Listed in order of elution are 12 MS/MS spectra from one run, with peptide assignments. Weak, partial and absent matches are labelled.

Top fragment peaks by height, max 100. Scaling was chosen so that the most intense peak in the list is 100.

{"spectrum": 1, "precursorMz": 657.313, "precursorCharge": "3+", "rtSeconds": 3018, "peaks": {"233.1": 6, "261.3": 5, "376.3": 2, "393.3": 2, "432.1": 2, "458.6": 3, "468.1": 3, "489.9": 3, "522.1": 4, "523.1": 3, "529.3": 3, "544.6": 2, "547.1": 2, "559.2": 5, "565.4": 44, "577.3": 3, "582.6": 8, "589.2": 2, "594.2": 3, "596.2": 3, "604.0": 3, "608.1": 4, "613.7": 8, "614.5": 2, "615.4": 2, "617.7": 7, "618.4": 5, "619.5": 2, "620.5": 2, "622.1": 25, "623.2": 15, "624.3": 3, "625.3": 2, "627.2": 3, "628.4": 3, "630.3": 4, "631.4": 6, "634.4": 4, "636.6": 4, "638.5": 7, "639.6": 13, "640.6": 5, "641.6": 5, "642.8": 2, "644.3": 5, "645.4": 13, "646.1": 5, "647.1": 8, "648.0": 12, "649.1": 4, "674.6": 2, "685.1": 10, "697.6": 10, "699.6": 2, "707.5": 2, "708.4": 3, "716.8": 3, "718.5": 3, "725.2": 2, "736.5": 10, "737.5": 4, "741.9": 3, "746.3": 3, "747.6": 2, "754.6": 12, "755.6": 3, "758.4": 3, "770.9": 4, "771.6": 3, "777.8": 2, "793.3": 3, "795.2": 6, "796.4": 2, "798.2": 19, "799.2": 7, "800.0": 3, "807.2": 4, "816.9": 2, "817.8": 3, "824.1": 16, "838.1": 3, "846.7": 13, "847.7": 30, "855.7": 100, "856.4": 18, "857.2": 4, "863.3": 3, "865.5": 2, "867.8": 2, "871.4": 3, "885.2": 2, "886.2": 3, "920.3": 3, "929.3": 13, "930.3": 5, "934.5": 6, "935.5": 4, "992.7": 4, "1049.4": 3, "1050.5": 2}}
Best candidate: LFDSNN[Deamidated]DGKLELTEM[Oxidation]AR
Confidence: 95%
Runners-up: none close
Matched intensity: 30% | Backbone bonds with an ion: 8 of 16
Annotated peaks: b5 (577.3) | y11(2+) (639.6) | y12(2+) (697.6) | y6 (736.5) | y6 13C (737.5) | y13(2+) (754.6) | y14(2+) (798.2) | y15-H2O(2+) or y15-NH3(2+) (846.7) | y15(2+) (855.7) | y7 (865.5) | y16(2+) (929.3)

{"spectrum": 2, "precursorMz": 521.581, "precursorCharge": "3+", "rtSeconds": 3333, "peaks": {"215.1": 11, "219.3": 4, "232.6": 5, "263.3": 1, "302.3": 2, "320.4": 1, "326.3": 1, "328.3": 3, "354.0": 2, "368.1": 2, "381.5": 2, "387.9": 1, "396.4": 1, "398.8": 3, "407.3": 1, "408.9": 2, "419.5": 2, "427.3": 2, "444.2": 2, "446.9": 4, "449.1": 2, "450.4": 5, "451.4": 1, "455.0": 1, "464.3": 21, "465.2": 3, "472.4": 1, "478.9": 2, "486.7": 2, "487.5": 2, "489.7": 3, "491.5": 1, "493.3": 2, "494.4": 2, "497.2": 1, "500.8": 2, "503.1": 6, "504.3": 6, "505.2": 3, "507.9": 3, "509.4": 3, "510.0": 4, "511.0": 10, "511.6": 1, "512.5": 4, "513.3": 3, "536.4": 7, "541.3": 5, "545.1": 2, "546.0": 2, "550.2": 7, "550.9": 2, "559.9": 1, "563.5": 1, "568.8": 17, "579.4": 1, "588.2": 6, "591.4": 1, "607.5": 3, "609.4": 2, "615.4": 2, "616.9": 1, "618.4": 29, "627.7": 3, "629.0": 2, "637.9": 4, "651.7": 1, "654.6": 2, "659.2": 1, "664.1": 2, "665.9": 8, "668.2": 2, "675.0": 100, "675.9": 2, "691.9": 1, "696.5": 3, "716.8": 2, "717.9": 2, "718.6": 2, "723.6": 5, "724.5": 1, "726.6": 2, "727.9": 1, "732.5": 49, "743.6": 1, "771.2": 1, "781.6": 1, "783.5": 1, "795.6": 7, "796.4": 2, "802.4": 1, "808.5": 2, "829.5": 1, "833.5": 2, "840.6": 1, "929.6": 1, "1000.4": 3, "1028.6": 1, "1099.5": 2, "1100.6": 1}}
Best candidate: VDLVDESGYVPGYK + a sodium ion in place of a proton (+21.982 Da) (site open)
Confidence: 90%
Runners-up: none close
Annotated peaks: b2 (215.1) | b3 (328.3) | y4 (464.3) | y4 13C (465.2) | b9(2+) (500.8) | y9(2+) (511.0) | y10(2+) (568.8) | y11(2+) or b12-H2O(2+) (618.4) | y12-H2O(2+) (665.9) | y12(2+) (675.0) | y13(2+) (732.5) | b9 (1000.4)

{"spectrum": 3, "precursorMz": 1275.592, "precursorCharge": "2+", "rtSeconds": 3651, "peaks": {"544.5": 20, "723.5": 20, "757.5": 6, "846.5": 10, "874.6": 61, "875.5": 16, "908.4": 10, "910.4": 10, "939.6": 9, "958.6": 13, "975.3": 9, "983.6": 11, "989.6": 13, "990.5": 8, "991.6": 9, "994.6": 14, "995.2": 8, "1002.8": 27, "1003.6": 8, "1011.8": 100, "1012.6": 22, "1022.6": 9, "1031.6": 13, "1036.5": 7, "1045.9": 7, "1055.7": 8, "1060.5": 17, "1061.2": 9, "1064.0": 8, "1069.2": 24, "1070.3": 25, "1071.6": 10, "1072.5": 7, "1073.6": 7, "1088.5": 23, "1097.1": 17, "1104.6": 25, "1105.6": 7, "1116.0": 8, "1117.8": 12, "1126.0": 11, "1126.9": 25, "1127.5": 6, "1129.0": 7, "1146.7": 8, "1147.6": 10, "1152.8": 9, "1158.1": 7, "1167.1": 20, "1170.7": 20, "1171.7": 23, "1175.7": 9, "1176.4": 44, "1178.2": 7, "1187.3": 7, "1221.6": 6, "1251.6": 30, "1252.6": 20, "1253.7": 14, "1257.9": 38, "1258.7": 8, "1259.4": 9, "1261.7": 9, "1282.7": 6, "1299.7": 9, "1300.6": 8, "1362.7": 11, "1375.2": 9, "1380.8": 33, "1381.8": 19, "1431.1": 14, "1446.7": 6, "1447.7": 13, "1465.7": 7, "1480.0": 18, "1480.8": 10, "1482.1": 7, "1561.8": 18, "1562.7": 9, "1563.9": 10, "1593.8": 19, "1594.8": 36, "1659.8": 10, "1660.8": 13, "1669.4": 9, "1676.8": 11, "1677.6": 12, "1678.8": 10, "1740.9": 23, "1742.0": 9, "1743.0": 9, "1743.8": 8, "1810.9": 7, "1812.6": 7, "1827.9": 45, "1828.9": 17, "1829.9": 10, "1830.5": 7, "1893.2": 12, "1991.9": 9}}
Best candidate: SIVNN[Deamidated]GHSFNVEFDDSQDNAVLK
Confidence: 90%
Runners-up: none close
Matched intensity: 44% | Backbone bonds with an ion: 14 of 22
Annotated peaks: y5 (544.5) | b7 (723.5) | y8 (874.6) | y8 13C (875.5) | b9-H2O (939.6) | y9 (989.6) | y9 13C (990.5) | y18(2+) (1011.8) | b19(2+) (1061.2) | y19(2+) (1069.2) | b10 (1071.6) | b10 13C (1072.5) | y10 (1104.6) | y10 13C (1105.6) | b11 (1170.7) | y21(2+) (1175.7) | y11 (1251.6) | y11 13C (1252.6) | b12-NH3 (1282.7) | b12 (1299.7) | b12 13C (1300.6) | y12 (1380.8) | y12 13C (1381.8) | b13 (1446.7) | b14 (1561.8) | b14 13C (1562.7) | y14 (1593.8) | b15-NH3 (1659.8) | b15 (1676.8) | y15 (1740.9) | y15 13C (1742.0) | y16-NH3 (1810.9) | y16 (1827.9) | y16 13C (1828.9)

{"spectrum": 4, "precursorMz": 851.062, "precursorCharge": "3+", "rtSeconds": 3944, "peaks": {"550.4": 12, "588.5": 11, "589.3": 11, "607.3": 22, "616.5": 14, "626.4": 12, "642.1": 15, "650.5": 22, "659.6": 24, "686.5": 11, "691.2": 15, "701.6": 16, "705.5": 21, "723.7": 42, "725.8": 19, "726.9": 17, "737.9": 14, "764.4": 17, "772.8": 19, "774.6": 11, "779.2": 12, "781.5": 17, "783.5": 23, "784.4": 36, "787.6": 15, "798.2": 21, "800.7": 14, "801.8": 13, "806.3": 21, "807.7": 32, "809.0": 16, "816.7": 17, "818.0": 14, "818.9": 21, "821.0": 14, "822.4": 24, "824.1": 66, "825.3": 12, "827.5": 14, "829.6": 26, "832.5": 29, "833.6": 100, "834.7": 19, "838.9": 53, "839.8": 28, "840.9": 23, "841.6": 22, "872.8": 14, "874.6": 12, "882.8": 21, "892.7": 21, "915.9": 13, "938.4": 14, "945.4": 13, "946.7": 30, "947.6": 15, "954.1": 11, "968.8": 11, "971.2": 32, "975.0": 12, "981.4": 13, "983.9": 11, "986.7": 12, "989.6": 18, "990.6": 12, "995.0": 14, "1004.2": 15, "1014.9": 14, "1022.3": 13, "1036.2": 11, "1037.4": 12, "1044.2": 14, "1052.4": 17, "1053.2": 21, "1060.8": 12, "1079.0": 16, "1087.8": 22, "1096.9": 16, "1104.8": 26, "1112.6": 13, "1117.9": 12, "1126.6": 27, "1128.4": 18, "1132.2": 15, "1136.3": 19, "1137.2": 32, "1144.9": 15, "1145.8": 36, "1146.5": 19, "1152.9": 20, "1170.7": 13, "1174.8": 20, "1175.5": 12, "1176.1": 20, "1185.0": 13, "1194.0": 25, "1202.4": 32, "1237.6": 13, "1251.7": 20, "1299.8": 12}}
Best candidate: SIVNNGHSFN[Deamidated]VEFDDSQDNAVLK via the M+1 peak
Confidence: 65%
Runners-up: SIVN[Deamidated]NGHSFNVEFDDSQDNAVLK via the M+1 peak - 15%
Annotated peaks (best match): y11(2+) (626.4) | b12(2+) (650.5) | b13(2+) (723.7) | b14(2+) or a8 (781.5) | y21(3+) (784.4) | y7 (787.6) | b15(2+) (838.9) | b17(2+) (946.7) | y9 (989.6) | y9 13C (990.6) | b18(2+) (1004.2) | b21-H2O(2+) (1137.2) | b21(2+) (1145.8) | y21(2+) (1175.5) | b22(2+) (1202.4) | y11 (1251.7)

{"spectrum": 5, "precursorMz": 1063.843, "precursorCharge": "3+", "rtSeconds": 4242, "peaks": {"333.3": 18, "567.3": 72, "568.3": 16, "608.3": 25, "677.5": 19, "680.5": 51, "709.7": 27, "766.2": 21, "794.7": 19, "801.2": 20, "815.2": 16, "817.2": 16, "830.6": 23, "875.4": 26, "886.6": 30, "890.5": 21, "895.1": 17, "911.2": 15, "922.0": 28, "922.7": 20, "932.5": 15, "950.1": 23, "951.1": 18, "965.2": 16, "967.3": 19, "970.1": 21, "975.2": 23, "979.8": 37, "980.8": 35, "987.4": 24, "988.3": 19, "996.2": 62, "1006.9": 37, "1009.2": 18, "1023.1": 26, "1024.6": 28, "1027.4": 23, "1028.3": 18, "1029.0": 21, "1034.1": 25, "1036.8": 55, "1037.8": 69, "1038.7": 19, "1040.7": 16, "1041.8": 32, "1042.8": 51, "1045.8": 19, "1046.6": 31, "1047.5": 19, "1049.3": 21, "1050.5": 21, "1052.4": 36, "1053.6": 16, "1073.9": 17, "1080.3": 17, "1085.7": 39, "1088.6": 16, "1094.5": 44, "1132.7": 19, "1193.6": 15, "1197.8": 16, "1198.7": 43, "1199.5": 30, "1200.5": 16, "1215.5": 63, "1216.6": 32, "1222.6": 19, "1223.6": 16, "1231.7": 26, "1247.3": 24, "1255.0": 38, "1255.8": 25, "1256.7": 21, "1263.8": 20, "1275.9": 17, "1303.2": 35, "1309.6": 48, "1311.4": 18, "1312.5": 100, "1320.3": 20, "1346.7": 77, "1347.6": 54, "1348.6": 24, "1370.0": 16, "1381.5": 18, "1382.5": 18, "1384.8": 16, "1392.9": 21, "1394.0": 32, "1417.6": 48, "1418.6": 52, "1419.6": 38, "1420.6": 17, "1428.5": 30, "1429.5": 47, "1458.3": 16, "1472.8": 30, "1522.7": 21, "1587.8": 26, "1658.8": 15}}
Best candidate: KPVIAAVN[Deamidated]GYALGGGC[Carbamidomethyl]ELAMM[Oxidation]C[Carbamidomethyl]DIIYAGEK via the M+1 peak
Confidence: 90%
Runners-up: none close
Matched intensity: 32% | Backbone bonds with an ion: 10 of 29
Annotated peaks: y3 (333.3) | y5 (567.3) | y5 13C (568.3) | y10(2+) (608.3) | y6 (680.5) | b8 (794.7) | b18(2+) (886.6) | y8-H2O (890.5) | b19(2+) (922.0) | y18(2+) (996.2) | y9-H2O (1050.5) | y19(2+) (1052.4) | b11 (1085.7) | b12 or b23(2+) (1198.7) | y10 (1215.5) | y10 13C (1216.6) | b24(2+) (1255.0) | y11 (1346.7) | y11 13C (1347.6) | y12 (1417.6) | y12 13C (1418.6) | b27(2+) (1428.5) | b17 (1658.8)

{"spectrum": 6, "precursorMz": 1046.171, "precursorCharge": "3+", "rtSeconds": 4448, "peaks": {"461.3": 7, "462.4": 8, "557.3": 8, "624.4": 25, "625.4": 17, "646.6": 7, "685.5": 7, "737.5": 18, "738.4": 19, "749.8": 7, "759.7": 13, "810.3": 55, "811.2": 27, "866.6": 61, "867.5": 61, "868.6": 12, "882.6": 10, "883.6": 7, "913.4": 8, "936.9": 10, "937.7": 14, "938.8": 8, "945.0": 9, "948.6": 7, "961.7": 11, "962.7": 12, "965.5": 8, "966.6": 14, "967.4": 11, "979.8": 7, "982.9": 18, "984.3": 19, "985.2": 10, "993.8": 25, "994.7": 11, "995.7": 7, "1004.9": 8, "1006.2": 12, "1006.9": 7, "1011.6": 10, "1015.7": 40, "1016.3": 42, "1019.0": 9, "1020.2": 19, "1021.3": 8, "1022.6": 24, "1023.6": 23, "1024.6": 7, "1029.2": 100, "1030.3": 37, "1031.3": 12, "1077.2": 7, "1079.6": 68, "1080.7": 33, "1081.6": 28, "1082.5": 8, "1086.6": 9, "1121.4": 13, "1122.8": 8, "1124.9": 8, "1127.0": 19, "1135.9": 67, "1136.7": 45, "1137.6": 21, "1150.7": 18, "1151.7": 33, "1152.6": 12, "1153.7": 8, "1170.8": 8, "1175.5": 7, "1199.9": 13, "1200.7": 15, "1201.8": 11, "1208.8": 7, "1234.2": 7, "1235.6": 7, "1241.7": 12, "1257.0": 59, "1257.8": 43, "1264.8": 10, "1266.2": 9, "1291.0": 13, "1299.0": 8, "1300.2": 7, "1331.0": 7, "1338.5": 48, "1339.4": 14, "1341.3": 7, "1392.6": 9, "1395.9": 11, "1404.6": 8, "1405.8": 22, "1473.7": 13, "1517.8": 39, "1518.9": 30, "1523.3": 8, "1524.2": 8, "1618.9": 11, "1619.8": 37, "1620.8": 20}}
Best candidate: KDVDVQIDQEAYLPEEIAGGVEIYN[Deamidated]GDR
Confidence: 55%
Runners-up: none close
Annotated peaks: y4 (462.4) | b5 (557.3) | y5 (625.4) | b6 (685.5) | y6 (738.4) | b13(2+) (759.7) | y15(2+) (810.3) | y8 (966.6) | y18(2+) (984.3) | b17(2+) (993.8) | b18-H2O(2+) (1020.2) | b18(2+) (1029.2) | b20-H2O(2+) (1077.2) | b21(2+) (1135.9) | y11 (1151.7) | b11 (1241.7) | b23(2+) (1257.0) | y12 (1264.8) | y23(2+) (1291.0) | b24(2+) (1338.5) | b25(2+) (1395.9) | b12 (1404.6) | b13 (1517.8) | b13 13C (1518.9) | y15 (1619.8) | y15 13C (1620.8)

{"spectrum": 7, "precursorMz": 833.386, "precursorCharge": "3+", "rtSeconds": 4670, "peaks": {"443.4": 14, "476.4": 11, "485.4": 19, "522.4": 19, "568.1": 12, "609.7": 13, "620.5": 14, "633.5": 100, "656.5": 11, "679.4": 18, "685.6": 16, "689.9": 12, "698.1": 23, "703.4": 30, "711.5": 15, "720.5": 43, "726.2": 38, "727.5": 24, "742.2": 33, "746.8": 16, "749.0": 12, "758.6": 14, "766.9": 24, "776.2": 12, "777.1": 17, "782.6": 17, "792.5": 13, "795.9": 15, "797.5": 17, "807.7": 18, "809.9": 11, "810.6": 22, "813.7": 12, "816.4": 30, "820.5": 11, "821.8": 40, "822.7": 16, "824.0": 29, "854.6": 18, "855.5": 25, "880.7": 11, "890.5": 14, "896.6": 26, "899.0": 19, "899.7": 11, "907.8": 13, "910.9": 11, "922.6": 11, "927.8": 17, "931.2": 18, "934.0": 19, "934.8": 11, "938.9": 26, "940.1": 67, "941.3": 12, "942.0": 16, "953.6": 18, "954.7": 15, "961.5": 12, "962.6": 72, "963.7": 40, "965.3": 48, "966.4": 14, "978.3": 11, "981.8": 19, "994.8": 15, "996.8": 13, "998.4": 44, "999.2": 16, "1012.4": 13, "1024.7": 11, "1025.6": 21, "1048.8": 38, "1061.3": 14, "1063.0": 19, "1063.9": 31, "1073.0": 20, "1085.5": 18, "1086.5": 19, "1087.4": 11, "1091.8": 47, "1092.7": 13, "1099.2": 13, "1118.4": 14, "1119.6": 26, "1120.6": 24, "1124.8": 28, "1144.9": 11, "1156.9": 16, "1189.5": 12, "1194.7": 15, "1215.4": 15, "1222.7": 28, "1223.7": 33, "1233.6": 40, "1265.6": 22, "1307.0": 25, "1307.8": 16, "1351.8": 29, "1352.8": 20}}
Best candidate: DDEFLSN[Deamidated]GQLLPDNFIAAC[Carbamidomethyl]TEK
Confidence: 60%
Runners-up: none close
Annotated peaks: y11(2+) (633.5) | y6 (679.4) | y12(2+) (689.9) | y7 (792.5) | y14(2+) (810.6) | y16(2+) (896.6) | y17(2+) (940.1) | y18(2+) (996.8) | b11 (1233.6) | y11 (1265.6)

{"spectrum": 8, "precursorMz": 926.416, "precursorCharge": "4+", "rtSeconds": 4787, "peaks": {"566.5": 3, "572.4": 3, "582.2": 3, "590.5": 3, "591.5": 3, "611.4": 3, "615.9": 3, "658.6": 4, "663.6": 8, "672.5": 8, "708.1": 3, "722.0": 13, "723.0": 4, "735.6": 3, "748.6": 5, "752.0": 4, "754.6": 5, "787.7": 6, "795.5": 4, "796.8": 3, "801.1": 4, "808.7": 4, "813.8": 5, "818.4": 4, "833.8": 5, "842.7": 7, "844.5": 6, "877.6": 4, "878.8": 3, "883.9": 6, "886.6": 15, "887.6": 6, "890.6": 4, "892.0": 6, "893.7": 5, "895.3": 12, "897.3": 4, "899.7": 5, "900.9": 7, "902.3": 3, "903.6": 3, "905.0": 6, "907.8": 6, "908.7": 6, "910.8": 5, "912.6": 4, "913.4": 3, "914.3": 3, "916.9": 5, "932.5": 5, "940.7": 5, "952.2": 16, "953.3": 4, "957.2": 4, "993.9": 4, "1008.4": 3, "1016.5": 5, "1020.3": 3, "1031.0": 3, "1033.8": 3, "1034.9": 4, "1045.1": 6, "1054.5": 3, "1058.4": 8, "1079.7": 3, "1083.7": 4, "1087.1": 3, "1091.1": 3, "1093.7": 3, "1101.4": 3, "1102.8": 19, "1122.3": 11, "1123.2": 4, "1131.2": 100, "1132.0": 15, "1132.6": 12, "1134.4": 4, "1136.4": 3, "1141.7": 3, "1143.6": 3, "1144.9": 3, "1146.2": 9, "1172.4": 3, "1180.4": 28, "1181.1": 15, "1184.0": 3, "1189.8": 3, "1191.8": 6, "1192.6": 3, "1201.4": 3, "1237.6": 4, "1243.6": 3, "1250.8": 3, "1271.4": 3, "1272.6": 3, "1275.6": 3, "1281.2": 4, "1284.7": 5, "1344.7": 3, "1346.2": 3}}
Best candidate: LHLDEDYPC[Carbamidomethyl]SLVGN[Deamidated]WNTWYGEQDQAVHLWR
Confidence: 80%
Runners-up: LHLDEDYPC[Carbamidomethyl]SLVGNWN[Deamidated]TWYGEQDQAVHLWR - 5%; LHLDEDYPC[Carbamidomethyl]SLVGNWNTWYGEQDQ[Deamidated]AVHLWR - 5%
Annotated peaks (best match): y4 (611.4) | b12(2+) (722.0) | y14(2+) (895.3) | y15(2+) (952.2) | y17(2+) (1102.8) | y18-H2O(2+) (1122.3) | y18(2+) (1131.2) | b9 (1143.6) | y19(2+) (1180.4)

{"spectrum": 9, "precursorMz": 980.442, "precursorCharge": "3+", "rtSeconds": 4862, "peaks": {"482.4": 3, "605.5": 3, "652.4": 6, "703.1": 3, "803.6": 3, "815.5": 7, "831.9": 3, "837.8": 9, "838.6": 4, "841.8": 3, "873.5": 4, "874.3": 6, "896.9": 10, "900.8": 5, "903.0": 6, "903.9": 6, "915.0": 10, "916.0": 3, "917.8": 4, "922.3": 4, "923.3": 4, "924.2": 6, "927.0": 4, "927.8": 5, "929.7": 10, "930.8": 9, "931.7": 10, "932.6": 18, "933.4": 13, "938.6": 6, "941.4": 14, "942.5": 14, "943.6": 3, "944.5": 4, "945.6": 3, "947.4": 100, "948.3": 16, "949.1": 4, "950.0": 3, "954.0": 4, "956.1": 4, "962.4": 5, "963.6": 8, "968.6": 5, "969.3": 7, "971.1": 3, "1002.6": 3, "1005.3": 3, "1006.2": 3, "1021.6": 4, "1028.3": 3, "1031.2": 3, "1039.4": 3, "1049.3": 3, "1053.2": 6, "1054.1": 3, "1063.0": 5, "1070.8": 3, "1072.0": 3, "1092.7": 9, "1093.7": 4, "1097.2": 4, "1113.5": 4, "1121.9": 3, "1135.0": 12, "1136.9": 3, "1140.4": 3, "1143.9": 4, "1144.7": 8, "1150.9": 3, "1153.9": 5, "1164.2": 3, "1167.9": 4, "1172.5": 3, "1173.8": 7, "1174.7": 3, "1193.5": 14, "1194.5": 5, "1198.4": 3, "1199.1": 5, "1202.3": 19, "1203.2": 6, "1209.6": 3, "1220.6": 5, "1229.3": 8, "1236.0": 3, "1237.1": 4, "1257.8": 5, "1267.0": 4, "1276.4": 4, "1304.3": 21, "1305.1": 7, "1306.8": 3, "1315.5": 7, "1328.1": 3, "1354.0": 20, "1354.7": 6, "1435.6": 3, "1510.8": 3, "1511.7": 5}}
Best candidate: TMVGFGPEDDHFVAELTYNYGIGDYK via the M+1 peak
Confidence: 45%
Runners-up: TMVGFGPEDDHFVAELTYN[Deamidated]YGIGDYK - 20%
Annotated peaks (best match): y4 (482.4) | y6 (652.4) | y7 (815.5) | b17-H2O(2+) (915.0) | y8 (929.7) | y9 (1092.7) | y9 13C (1093.7) | y10 or y21-H2O(2+) (1193.5) | y21(2+) (1202.3) | b22(2+) (1229.3) | y23(2+) (1304.3) | y11 (1306.8) | y24(2+) (1354.0)

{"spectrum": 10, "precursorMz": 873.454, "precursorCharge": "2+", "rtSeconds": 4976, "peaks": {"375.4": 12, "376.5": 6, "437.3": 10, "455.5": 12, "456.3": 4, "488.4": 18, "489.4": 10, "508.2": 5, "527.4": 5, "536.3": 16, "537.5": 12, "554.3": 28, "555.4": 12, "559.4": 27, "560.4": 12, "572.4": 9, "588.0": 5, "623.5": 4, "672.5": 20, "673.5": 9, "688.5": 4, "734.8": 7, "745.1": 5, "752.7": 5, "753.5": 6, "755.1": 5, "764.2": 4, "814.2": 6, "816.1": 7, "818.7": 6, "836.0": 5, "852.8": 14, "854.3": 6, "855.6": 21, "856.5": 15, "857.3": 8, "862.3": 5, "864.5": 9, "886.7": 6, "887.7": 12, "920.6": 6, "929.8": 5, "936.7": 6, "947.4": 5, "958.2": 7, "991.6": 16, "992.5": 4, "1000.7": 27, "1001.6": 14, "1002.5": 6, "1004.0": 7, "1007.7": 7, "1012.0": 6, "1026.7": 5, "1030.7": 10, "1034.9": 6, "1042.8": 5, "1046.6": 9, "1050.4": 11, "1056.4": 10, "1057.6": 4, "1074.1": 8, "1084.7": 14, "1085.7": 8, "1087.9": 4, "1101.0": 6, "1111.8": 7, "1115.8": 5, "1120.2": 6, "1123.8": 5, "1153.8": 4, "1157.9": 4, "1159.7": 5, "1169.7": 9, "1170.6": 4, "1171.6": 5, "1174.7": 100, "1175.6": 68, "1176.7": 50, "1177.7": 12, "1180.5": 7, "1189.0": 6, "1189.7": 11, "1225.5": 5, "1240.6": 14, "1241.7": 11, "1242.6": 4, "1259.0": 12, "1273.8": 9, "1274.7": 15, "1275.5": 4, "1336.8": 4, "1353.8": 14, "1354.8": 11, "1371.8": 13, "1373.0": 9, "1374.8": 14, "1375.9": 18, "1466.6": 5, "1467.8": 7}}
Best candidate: ELETVC[Propionamide]NDVLALLDK
Confidence: 75%
Runners-up: none close
Annotated peaks: y3 (375.4) | y4 (488.4) | b5-H2O (554.3) | b5-H2O 13C (555.4) | y5 (559.4) | y5 13C (560.4) | b5 (572.4) | y10(2+) (588.0) | y6 (672.5) | y6 13C (673.5) | y7-H2O (753.5) | prec-H2O(2+) (864.5) | y8 (886.7) | y9 (1000.7) | y9 13C (1001.6) | a9 (1046.6) | a10 (1159.7) | b10-H2O (1169.7) | y10 (1174.7) | y10 13C (1175.6) | y11 (1273.8) | b12-H2O (1353.8) | b12 (1371.8) | y12 (1374.8) | b13-NH3 (1467.8)

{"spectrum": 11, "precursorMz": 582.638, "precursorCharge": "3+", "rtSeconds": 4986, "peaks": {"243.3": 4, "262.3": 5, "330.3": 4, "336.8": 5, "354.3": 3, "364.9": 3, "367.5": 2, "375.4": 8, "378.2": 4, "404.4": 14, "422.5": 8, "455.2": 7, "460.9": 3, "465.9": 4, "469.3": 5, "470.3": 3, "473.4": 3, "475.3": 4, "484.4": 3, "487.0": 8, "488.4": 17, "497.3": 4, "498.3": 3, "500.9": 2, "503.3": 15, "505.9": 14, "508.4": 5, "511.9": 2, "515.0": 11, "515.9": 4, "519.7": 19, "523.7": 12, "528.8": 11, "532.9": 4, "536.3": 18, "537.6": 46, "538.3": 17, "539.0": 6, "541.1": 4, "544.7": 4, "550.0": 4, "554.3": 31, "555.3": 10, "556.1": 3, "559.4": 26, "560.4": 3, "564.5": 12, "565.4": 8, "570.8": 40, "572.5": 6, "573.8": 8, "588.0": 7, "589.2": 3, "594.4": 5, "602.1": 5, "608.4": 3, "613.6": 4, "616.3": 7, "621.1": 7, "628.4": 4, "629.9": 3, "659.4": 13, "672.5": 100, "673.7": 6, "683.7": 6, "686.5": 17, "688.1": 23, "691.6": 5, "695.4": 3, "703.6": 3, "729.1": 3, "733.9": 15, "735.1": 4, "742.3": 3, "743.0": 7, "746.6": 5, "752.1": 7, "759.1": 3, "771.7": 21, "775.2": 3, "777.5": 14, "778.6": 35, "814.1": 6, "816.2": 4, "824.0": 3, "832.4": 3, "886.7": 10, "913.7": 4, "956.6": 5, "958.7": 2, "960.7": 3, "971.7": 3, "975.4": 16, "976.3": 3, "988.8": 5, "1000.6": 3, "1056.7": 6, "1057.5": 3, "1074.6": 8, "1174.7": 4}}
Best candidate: ELETVC[Propionamide]NDVLALLDK
Confidence: 90%
Runners-up: none close
Matched intensity: 44% | Backbone bonds with an ion: 10 of 14
Annotated peaks: y2 (262.3) | y3 (375.4) | y4 (488.4) | y9(2+) (500.9) | b9-H2O(2+) (528.8) | b9(2+) (537.6) | b5-H2O (554.3) | b5-H2O 13C (555.3) | y5 (559.4) | y5 13C (560.4) | b5 (572.5) | y6 (672.5) | y6 13C (673.7) | b12(2+) (686.5) | y12(2+) (688.1) | b13-H2O(2+) (733.9) | y7 (771.7) | y8 (886.7) | b8 (975.4) | b8 13C (976.3) | y9 (1000.6) | b9 (1074.6) | y10 (1174.7)

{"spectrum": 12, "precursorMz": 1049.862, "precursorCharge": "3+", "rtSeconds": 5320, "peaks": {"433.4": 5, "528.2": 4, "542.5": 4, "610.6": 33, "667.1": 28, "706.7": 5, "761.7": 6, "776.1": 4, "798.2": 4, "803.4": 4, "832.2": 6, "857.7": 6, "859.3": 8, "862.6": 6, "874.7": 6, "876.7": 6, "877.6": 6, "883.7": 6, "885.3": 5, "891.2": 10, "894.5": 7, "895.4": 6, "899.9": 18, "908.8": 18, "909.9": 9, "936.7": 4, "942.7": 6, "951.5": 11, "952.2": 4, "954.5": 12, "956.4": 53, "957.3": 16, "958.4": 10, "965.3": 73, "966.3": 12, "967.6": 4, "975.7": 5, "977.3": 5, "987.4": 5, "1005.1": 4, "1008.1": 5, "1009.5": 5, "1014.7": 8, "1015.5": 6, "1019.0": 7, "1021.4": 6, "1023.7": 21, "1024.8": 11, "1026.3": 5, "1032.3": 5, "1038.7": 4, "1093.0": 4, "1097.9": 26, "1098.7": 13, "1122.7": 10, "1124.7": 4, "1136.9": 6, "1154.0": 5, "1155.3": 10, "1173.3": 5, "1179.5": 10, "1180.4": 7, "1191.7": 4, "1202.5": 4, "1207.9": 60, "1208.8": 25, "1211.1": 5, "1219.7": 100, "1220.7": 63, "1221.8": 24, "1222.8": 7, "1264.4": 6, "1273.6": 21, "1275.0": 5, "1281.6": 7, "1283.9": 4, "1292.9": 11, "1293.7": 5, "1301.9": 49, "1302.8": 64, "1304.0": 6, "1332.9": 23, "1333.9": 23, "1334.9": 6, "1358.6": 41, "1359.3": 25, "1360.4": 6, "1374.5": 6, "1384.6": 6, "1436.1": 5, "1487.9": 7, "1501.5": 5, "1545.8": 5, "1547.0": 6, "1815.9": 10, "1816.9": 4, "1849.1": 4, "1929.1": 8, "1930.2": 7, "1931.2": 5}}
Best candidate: FDGILGMGYPHISVN[Deamidated]NVLPVFDNLMQQK
Confidence: 55%
Runners-up: FDGILGMGYPHISVNN[Deamidated]VLPVFDNLMQQK - 30%
Annotated peaks (best match): b4 (433.4) | y10(2+) (610.6) | y11(2+) (667.1) | y6 (761.7) | b16(2+) (859.3) | y7 (876.7) | b17(2+) (908.8) | b9 (954.5) | b18-H2O(2+) (956.4) | b18(2+) (965.3) | y8 (1023.7) | y8 13C (1024.8) | y19(2+) (1097.9) | y9 (1122.7) | b21(2+) (1136.9) | y20(2+) (1179.5) | y21(2+) (1207.9) | y10 (1219.7) | y10 13C (1220.7) | y22(2+) (1273.6) | y23-H2O(2+) (1292.9) | y23(2+) or b12 (1301.9) | y11 (1332.9) | y11 13C (1333.9) | y24(2+) (1358.6) | b14 (1487.9) | y13 (1545.8) | b17 (1815.9) | b17 13C (1816.9) | b18 (1929.1) | b18 13C (1930.2)

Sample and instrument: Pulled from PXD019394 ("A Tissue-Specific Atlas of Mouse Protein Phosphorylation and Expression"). Organism of origin: Mus musculus. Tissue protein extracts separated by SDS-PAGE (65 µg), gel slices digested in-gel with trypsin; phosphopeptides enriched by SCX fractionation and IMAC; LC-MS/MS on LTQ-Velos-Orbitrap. Sample details: run type: fraction series; material: brain; extract: whole proteome, in-gel tryptic digest; fraction: 10. The proteins underwent trypsin digestion. Which fragmentation method? CID. The fragment scans are low resolution (about ±0.5 m/z).